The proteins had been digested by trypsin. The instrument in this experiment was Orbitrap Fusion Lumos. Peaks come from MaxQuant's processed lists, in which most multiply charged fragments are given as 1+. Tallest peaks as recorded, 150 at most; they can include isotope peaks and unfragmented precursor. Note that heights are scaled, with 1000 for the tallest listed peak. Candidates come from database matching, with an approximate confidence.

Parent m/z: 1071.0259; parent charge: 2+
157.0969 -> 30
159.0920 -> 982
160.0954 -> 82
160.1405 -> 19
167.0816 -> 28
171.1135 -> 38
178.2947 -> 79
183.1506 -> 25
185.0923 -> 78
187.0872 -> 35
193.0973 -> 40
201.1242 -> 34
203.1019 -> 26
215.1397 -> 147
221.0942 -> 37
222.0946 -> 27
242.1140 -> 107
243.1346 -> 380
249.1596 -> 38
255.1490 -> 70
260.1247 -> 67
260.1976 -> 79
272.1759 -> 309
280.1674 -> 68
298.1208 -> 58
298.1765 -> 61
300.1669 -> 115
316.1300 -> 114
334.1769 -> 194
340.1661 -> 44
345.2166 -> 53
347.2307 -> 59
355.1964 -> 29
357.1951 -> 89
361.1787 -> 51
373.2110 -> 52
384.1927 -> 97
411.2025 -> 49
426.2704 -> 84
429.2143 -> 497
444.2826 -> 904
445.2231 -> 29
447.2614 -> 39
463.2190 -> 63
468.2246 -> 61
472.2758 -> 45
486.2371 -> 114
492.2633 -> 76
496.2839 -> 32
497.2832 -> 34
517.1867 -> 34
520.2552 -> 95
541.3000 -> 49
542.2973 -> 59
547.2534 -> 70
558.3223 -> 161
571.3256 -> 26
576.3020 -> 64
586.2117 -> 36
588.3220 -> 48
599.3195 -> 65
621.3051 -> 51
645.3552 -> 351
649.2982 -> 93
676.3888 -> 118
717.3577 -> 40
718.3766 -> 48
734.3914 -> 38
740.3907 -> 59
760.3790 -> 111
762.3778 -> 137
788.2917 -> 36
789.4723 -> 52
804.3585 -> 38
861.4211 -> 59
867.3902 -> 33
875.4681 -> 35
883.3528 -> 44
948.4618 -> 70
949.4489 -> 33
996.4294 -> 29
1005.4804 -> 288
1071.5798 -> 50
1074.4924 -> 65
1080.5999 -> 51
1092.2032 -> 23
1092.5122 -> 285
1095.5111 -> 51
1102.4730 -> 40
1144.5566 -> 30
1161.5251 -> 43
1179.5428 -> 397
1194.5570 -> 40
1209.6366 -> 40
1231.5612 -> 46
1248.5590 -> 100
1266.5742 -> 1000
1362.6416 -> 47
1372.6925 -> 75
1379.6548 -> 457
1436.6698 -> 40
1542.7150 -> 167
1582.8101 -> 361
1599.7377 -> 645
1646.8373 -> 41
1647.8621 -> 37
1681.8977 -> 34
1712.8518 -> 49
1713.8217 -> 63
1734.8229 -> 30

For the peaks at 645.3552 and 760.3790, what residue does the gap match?
The gap equals 115.0238 and corresponds to aspartate (D), which has a residue mass of 115.0269.

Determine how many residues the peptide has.
20 residues long.

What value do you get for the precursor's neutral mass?
2140.037 Da, from (m/z − 1.00728) × 2.

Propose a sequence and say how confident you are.
LEWIGYISSSGSTDSNPSLK (secure, 99%)

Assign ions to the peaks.
157.0969 = int PS-28 | 159.0920 = imm(W) | 160.0954 = imm(W) isotope | 167.0816 = int PS-18 | 171.1135 = int IG | 185.0923 = int PS | 201.1242 = int IS | 215.1397 = a2 | 243.1346 = b2 | 260.1976 = y2 | 272.1759 = int WI-28 | 298.1765 = int PSL | 300.1669 = int WI | 316.1300 = int EW | 334.1769 = int IGY | 347.2307 = y3 | 411.2025 = b3-18 | 426.2704 = y4-18 | 429.2143 = b3 | 444.2826 = y4 | 447.2614 = int IGYI | 486.2371 = int EWIG | 520.2552 = int WIGY | 541.3000 = y5-17 | 542.2973 = b4 | 558.3223 = y5 | 571.3256 = a5 | 599.3195 = b5 | 645.3552 = y6 | 760.3790 = y7 | 762.3778 = b6 | 861.4211 = y8 | 875.4681 = b7 | 948.4618 = y9 | 1005.4804 = y10 | 1074.4924 = y11-18 | 1092.5122 = y11 | 1161.5251 = y12-18 | 1179.5428 = y12 | 1248.5590 = y13-18 | 1266.5742 = y13 | 1362.6416 = y14-17 | 1379.6548 = y14 | 1542.7150 = y15 | 1599.7377 = y16 | 1712.8518 = y17

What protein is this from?
Immunoglobulin heavy variable V3-4 (Ighv3-4, A0A0A6YXF1, Mus musculus), residues 65 to 84 (other genes whose proteins hold it: 3).

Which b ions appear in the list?
b2, b3, b4, b5, b6 and b7.

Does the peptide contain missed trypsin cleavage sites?
Missed cleavages: none.

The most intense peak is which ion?
The identity of the m/z 1266.5742 peak is y13: the last 13 residues (SSSGSTDSNPSLK), charge 1+.